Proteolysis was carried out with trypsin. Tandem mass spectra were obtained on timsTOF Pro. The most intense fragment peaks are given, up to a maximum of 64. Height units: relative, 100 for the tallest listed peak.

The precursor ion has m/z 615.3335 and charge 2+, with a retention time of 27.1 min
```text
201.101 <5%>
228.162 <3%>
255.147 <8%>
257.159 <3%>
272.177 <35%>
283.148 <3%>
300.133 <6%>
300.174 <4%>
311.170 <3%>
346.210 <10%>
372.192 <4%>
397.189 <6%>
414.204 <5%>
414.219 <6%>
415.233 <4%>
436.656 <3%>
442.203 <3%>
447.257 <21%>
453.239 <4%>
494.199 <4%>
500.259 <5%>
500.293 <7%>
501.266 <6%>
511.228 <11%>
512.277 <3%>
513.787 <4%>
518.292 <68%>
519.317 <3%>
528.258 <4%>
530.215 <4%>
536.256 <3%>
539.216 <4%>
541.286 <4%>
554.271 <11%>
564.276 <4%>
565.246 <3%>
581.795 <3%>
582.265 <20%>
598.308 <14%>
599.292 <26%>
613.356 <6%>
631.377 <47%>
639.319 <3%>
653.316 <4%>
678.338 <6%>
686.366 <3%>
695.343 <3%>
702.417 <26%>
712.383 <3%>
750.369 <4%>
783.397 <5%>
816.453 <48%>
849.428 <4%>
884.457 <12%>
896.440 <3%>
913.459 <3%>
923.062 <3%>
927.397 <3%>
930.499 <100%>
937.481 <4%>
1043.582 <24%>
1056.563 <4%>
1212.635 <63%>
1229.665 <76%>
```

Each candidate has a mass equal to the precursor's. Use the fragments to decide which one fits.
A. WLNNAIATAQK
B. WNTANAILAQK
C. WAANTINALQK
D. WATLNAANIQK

Choose A, WLNNAIATAQK.

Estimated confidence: very high, 99%
Identified fragments: y3 at 346.210; y4 at 447.257; y5 at 518.292; y6 at 631.377; y7 at 702.417; y8 at 816.453; y9 at 930.499; y10 at 1043.582; b2 at 300.174; b3 at 414.219; b4 at 528.258; b5 at 599.292; b6 at 712.383; b8 at 884.457; y2-H2O at 257.159; y5-NH3 at 501.266; y6-H2O at 613.356; y9-NH3 at 913.459; y10-NH3^2 at 513.787; b3-NH3 at 397.189; b4-NH3 at 511.228; b5-NH3 at 582.265; b6-NH3 at 695.343; b9-H2O at 937.481; a2 at 272.177; a4 at 500.259; prec at 1229.665; internal-NNA at 300.133